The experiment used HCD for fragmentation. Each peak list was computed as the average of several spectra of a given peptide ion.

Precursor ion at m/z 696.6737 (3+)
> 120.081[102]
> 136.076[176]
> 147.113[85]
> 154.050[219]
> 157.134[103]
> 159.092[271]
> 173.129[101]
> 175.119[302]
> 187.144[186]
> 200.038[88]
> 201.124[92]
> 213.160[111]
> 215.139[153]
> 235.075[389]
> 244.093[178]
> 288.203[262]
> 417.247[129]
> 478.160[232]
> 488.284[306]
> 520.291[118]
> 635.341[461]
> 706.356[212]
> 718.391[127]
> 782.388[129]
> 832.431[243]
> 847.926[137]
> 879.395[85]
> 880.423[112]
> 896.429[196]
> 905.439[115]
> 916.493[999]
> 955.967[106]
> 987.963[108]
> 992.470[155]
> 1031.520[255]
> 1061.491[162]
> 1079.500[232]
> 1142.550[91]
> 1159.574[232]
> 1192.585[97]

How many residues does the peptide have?
17 residues.

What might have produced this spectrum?
  ITDYRDVESLNM[+15.9949]FAELR (prob. 99%)

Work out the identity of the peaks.
488.28 y4; 175.12 y1; 288.20 y2; 832.43 y7-CH4SO; 1079.50 b9; 896.43 y7; 187.14 a2; 136.08 Imm-Y; 1061.49 b9-H2O; 992.47 b8; 215.14 b2; 417.25 y3; 782.39 y6; 718.39 y6-CH4SO; 987.96 y16++; 955.97 y16-CH4SO++; 120.08 Imm-F; 173.13 SL-CO internal; 1192.59 b10; 201.12 SL internal; 879.40 y7-NH3

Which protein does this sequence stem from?
Trehalose-6-phosphate hydrolase (treC, P28904), residues 376 to 392.